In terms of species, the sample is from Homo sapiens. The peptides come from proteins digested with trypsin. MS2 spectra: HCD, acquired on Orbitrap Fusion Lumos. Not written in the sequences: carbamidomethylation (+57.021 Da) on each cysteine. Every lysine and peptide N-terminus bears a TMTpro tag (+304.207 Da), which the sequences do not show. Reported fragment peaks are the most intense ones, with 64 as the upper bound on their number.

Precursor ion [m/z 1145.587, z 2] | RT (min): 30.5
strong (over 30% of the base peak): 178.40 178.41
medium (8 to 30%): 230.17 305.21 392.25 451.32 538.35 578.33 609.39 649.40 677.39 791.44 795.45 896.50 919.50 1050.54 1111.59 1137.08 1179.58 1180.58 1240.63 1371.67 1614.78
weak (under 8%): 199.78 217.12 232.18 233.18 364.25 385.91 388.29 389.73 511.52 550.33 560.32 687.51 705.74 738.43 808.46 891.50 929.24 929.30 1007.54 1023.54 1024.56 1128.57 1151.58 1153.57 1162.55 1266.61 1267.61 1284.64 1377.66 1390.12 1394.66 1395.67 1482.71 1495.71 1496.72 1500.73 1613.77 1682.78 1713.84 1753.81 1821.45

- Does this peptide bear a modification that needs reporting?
  Modifications to report: none.

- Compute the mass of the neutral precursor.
  The expression (m/z − 1.00728) × 2 evaluates to 2289.159 Da.

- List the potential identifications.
  SWVNQMESQTGEASK
P(correct): 99%

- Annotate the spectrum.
  y1 451.32, y2 538.35, y3 609.39, y4 738.43, y5 795.45, y6 896.50, y7 1024.56, y8 1111.59, y9 1240.63, y10 1371.67, y12 1613.77, b1 392.25, b2 578.33, b3 677.39, b4 791.44, b5 919.50, b6 1050.54, b7 1179.58, b8 1266.61, b9 1394.66, b10 1495.71, y7-NH3 1007.54, y11-NH3 1482.71, b2-H2O 560.32, b7-NH3 1162.55, a1 364.25, a2 550.33, a3 649.40, a5 891.50, a7 1151.58, prec-NH3^2 1137.08, intact tag 305.21, b7 iso1 1180.58, b8 iso1 1267.61, b9 iso1 1395.67, b10 iso1 1496.72